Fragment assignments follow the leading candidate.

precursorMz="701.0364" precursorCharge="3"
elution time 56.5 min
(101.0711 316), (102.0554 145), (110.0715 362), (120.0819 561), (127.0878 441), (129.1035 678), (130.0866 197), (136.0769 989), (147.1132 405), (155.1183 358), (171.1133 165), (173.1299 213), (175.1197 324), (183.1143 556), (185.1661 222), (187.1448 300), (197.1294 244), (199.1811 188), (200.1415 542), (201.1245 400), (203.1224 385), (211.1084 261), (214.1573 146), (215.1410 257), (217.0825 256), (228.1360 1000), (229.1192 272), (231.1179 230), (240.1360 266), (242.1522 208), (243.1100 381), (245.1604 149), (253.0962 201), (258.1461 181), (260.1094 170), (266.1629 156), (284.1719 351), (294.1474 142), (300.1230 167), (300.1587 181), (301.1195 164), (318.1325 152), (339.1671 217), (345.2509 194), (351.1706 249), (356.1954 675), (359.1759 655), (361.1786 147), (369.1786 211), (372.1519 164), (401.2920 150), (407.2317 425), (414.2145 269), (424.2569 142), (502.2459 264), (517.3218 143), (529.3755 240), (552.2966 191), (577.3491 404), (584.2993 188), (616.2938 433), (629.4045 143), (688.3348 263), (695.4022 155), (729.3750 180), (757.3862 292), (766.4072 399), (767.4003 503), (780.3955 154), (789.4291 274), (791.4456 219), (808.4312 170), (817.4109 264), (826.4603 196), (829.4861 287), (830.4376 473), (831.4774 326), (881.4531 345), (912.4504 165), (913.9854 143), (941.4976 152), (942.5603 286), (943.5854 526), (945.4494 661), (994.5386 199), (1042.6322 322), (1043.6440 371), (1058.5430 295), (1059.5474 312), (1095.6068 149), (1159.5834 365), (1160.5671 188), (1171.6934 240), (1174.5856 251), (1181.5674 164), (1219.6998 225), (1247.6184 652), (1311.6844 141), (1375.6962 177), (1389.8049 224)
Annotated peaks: 147.1132 [y1], 284.1719 [y2], 502.2459 [y4], 616.2938 [y5], 729.3750 [y6], 945.4494 [y8], 1058.5430 [y9], 1159.5834 [y10], 688.3348 [y12++], 228.1360 [b2], 356.1954 [b3], 129.1035 [y1-H2O], 130.0866 [y1-NH3], 266.1629 [y2-H2O], 243.1100 [y4-NH3++], 881.4531 [y8-CH4SO], 994.5386 [y9-CH4SO], 211.1084 [b2-NH3], 339.1671 [b3-NH3], 200.1415 [a2], 240.1360 [int IGS-H2O], 258.1461 [int IGS], 300.1230 [int SET-H2O], 318.1325 [int SET], 101.0711 [immonium Q], 102.0554 [immonium E], 110.0715 [immonium H], 1059.5474 [y9 isotope]
Peptide candidates: {"LNQIGSLSETLDTINM[Oxidation]AHK": "fairly high"}
Elemental formula: C88H149N25O32S | Precursor mass error: +16.8 ppm | Bond coverage: 11 of 18 | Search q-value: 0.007 | Measured neutral mass: 2100.087 Da | Order not shown by the fragments: L1-N2, I4-L7, S8-E9, D12-T13, M16-A17

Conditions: The sample was digested using trypsin. Instrument: Orbitrap Fusion Lumos (fragmentation by HCD).